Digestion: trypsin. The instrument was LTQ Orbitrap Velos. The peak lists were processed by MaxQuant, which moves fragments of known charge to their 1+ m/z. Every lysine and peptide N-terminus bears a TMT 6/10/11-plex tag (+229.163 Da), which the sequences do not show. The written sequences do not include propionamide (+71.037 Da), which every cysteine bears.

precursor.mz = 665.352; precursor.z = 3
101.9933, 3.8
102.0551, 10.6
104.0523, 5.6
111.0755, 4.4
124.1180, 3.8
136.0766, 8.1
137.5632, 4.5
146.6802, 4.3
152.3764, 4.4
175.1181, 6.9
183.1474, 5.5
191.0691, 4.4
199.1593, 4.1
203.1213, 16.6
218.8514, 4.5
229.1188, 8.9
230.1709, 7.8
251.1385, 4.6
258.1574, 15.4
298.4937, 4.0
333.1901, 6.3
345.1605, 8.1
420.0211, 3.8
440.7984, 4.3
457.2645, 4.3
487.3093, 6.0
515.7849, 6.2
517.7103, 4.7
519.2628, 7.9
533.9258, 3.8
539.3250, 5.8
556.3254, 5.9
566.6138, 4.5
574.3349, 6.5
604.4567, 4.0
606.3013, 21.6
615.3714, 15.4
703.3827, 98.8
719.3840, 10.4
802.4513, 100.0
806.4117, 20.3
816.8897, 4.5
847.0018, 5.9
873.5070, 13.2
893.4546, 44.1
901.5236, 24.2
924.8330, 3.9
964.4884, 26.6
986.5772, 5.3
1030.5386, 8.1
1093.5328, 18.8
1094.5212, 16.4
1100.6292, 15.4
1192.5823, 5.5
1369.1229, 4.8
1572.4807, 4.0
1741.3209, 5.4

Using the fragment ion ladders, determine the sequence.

The neutral mass is 1993.034 Da for the 3+ precursor at m/z 665.352.

From the C-terminus, the y series, with water plus one proton (19.018) as its origin:
y1 175.1181: +156.1003 = R
y3 333.1901: +158.0720 = a gap, perhaps A + S, or G + T
y4 519.2628: +186.0727 = W
y5 606.3013: +87.0385 = S
y6 719.3840: +113.0827 = L/I
y7 806.4117: +87.0277 = S
y8 893.4546: +87.0429 = S
y9 964.4884: +71.0338 = A
y10 1093.5328: +129.0444 = E
y11 1192.5823: +99.0495 = V
From the last y ion to the whole peptide (MH+): 801.46 = residues left unassigned

For the b series, read from the N-terminus and start from a proton (1.007):
b? 487.3093: +486.3020 = a gap, perhaps R + T, after taking off the terminal +229.16
b? 574.3349: +87.0256 = S
b? 703.3827: +129.0478 = E
b? 802.4513: +99.0686 = V
b? 901.5236: +99.0723 = V

Result: <gap 486.3020>SEVVEASSLSW<gap 158.0720>R, incomplete where a mass is shown. Mass does not tell L from I, so L stands for either.

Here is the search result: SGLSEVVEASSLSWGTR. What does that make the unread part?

The gap of 486.3020 is [+229.1629]-SGL, calculated 486.300.
The gap of 158.0720 is GT, calculated 158.069.
Calculated mass 1993.032 Da; observed 1993.034 Da.

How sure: 99%
Fragment assignments: 175.1181 y1; 333.1901 y3; 519.2628 y4; 606.3013 y5; 719.3840 y6; 806.4117 y7; 893.4546 y8; 964.4884 y9; 1093.5328 y10; 1192.5823 y11; 487.3093 b3; 574.3349 b4; 703.3827 b5; 802.4513 b6; 901.5236 b7; 258.1574 y2-H2O; 556.3254 b4-H2O; 229.1188 internal-EV; 102.0551 imm(E); 230.1709 tag ion